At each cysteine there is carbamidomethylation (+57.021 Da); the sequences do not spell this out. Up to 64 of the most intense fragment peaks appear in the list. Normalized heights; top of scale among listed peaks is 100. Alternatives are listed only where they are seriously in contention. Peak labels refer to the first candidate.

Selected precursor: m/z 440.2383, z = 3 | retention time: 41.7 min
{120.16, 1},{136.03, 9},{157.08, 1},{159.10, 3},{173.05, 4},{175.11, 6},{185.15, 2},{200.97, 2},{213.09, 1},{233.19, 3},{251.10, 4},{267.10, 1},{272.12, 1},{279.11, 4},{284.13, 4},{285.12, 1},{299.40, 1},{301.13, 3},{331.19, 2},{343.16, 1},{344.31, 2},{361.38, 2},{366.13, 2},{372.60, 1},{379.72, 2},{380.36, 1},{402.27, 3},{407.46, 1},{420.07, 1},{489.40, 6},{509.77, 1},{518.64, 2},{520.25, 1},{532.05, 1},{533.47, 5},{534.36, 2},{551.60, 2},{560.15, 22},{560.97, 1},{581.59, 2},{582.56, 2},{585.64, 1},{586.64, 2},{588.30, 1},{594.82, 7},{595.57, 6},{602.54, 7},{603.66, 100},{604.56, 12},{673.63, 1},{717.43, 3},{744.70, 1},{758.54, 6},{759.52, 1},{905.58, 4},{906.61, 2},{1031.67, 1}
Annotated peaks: {"y10^2+": 603.66, "y9^2+": 560.15, "y6": 758.54, "y1": 175.11, "y4": 533.47, "y7": 905.58, "W immonium": 159.10, "y7 13C": 906.61, "y4 13C": 534.36, "y6 13C": 759.52}
Best hit: ISGRFPQATWR, probability 0.99
Modifications: none | Formula: C60H91N19O15 | Calculated mass: 1317.6942 Da | Error: -0.9 ppm | Cleavages seen: 6 of 10 | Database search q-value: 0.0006

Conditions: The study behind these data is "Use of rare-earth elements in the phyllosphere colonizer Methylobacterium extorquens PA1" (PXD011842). Species sampled: Methylorubrum extorquens PA1. Conditions of this sample: strain: PA1; material: bacterial cells. Proteins were cut into peptides with trypsin. Note that the data were acquired on Orbitrap Fusion with HCD fragmentation. MS2 resolution: low (0.5 m/z tolerance).